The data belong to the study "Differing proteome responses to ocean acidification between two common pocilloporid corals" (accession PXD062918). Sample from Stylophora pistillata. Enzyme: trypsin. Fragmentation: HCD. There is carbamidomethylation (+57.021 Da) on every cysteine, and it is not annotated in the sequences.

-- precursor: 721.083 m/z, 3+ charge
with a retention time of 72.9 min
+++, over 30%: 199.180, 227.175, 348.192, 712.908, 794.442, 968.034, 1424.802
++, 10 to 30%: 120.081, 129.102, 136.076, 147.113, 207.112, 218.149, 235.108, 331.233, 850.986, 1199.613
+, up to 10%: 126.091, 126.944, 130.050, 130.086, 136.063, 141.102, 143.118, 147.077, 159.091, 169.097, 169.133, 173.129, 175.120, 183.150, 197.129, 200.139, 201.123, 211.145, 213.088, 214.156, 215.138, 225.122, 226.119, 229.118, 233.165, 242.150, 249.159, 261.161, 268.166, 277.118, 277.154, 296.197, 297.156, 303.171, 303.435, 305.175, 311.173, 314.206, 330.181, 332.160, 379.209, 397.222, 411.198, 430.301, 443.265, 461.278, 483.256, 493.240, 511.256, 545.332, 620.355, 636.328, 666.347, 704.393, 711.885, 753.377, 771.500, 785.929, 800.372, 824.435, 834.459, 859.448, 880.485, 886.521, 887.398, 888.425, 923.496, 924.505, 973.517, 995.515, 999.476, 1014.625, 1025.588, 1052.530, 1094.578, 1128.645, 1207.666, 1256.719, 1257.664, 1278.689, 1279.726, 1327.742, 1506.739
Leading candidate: LISFLYPAQNKDLLDVLAK
Reliability: near certain
Other possibilities: n/a
Molecular formula: C102H165N23O28; Protein match: NAD(P) transhydrogenase, mitochondrial (Nnt, A0A2B4SX48); Location: 166-184; Organism: Stylophora pistillata; Neutral mass: 2160.227 Da
Fragment annotation: 199.180 -> a2, 712.908 -> y13^2, 968.034 -> y17^2, 348.192 -> internal ISF, 227.175 -> b2, 794.442 -> y14^2, 1424.802 -> y13, 120.081 -> Imm-F, 235.108 -> internal SF, 136.076 -> Imm-Y, 129.102 -> y1-H2O, 207.112 -> internal SF-CO, 218.149 -> y2, 850.986 -> y15^2, 147.113 -> y1, 331.233 -> y3, 430.301 -> y4, 314.206 -> b3, 924.505 -> y16^2, 201.123 -> y2-NH3, 261.161 -> internal FL, 296.197 -> b3-H2O, 511.256 -> internal SFLY, 704.393 -> y13-NH3^2, 249.159 -> internal LY-CO, 545.332 -> y5, 130.086 -> y1-NH3, 886.521 -> y8, 330.181 -> internal ISF-H2O, 233.165 -> internal FL-CO, 1128.645 -> y10, 1327.742 -> y12, 443.265 -> b4-H2O, 229.118 -> internal DL, 771.500 -> y7, 297.156 -> internal PAQ, 461.278 -> b4, 620.355 -> y11-NH3^2, 169.097 -> internal PA, 1256.719 -> y11, 200.139 -> y2-H2O, 277.154 -> internal LY, 1014.625 -> y9, 141.102 -> internal PA-CO, 785.929 -> y14-NH3^2, 411.198 -> internal PAQN, 332.160 -> internal YPA